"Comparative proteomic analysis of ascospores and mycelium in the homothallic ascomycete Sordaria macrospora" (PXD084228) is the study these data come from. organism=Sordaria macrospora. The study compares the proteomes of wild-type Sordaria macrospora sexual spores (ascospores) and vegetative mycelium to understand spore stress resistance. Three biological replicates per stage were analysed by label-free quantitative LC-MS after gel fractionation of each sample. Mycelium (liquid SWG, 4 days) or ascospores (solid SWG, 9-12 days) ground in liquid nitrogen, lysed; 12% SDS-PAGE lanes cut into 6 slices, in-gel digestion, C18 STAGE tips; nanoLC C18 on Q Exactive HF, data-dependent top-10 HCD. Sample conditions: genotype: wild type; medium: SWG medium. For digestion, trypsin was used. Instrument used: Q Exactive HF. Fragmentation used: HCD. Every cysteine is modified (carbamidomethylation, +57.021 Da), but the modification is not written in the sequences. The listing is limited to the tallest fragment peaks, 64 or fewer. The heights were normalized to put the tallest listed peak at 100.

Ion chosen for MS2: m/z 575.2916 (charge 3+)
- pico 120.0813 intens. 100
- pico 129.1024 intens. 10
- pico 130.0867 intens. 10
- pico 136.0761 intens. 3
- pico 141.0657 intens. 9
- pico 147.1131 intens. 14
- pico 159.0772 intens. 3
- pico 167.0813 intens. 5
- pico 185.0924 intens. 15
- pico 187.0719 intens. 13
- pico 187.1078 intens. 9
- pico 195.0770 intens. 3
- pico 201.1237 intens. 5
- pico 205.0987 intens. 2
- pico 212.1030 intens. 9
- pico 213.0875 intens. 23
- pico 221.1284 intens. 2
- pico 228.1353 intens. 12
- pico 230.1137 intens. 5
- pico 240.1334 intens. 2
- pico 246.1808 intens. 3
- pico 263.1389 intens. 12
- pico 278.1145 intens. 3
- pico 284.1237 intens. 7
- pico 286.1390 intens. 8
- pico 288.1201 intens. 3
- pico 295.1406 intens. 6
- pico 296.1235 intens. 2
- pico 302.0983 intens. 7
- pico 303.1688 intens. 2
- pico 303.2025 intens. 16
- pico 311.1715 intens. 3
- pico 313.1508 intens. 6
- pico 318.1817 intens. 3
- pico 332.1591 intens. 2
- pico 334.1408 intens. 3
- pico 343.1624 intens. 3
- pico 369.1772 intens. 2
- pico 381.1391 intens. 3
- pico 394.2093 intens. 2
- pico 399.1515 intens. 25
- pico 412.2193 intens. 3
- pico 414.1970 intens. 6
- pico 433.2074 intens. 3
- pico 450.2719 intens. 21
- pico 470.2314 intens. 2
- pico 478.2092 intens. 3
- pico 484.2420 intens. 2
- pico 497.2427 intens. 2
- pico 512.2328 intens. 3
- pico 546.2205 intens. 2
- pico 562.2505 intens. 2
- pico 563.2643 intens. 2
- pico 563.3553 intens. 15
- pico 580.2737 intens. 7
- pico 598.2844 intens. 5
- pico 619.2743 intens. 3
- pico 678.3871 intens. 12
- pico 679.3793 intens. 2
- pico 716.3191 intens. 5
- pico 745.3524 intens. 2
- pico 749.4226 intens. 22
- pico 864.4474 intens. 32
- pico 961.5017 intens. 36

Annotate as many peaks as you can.
| m/z | ion |
|---|---|
| 120.0813 | Imm-F |
| 961.5017 | y9 |
| 864.4474 | y8 |
| 399.1515 | int PDAD |
| 213.0875 | int PD |
| 749.4226 | y7 |
| 450.2719 | y4 |
| 303.2025 | y3 |
| 185.0924 | int PD-CO |
| 563.3553 | y5 |
| 147.1131 | y1 |
| 187.0719 | b2 |
| 228.1353 | int VQ |
| 678.3871 | y6 |
| 130.0867 | y1-NH3 |
| 129.1024 | y1-H2O |
| 212.1030 | int QT-H2O |
| 286.1390 | b3 |
| 284.1237 | int PDA |
| 302.0983 | int DAD |
| 414.1970 | b4 |
| 598.2844 | b6-H2O |
| 230.1137 | int QT |
| 512.2328 | int PDADI |
| 159.0772 | a2 |
| 433.2074 | int DIFG |
| 246.1808 | y2 |
| 343.1624 | int DVQ |
| 318.1817 | int IFG |
| 205.0987 | int FG |
| 745.3524 | b7-H2O |
| 497.2427 | b5-H2O |

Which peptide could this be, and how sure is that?
ADVQTTFPDADIFGVK
Posterior probability: 99%
Other possibilities: none

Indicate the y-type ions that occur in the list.
y1, y2, y3, y4, y5, y6, y7, y8 and y9.

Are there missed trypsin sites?
The peptide contains none.

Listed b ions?
b2, b3 and b4.